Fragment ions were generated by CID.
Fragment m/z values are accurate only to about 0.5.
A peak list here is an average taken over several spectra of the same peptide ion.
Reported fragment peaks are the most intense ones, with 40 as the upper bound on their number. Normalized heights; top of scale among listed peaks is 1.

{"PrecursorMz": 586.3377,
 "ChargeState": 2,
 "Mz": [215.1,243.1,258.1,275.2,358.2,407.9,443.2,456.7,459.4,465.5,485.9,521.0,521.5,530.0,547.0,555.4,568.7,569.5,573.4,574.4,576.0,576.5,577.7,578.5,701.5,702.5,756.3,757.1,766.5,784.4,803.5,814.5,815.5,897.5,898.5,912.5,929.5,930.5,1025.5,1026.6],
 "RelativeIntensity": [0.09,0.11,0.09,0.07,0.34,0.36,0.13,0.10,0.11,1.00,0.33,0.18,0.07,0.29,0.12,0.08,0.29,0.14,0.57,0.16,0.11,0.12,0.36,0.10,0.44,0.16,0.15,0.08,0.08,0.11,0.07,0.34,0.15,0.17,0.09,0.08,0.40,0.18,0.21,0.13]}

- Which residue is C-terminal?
  K, that is, lysine.

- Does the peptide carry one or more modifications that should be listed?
  No, none.

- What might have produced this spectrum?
  LEDLKNALQK (confidence 99%)

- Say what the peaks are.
  465.5 [y8²⁺], 573.4 [y5], 701.5 [y6], 929.5 [y8], 577.7 [prec-H2O²⁺], 407.9 [y7²⁺], 358.2 [b3], 814.5 [y7], 530.0 [y9²⁺], 1025.5 [b9], 930.5 [y8 isotope], 897.5 [b8], 574.4 [y5 isotope], 702.5 [y6 isotope], 815.5 [y7 isotope], 443.2 [a4], 1026.6 [b9 isotope], 243.1 [b2], 459.4 [y4], 784.4 [b7], 258.1 [y2-NH3], 898.5 [b8 isotope], 215.1 [a2], 912.5 [y8-NH3], 766.5 [b7-H2O], 555.4 [y5-H2O], 275.2 [y2]

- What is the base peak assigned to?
  For m/z 465.5, the assignment is y8²⁺: the last 8 residues (DLKNALQK), charge 2+.

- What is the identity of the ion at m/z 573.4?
  For m/z 573.4, the assignment is y5: the last 5 residues (NALQK), charge 1+.

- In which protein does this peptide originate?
  Keratin, type II cytoskeletal 8 (Krt8, Q10758), residues 353 to 362.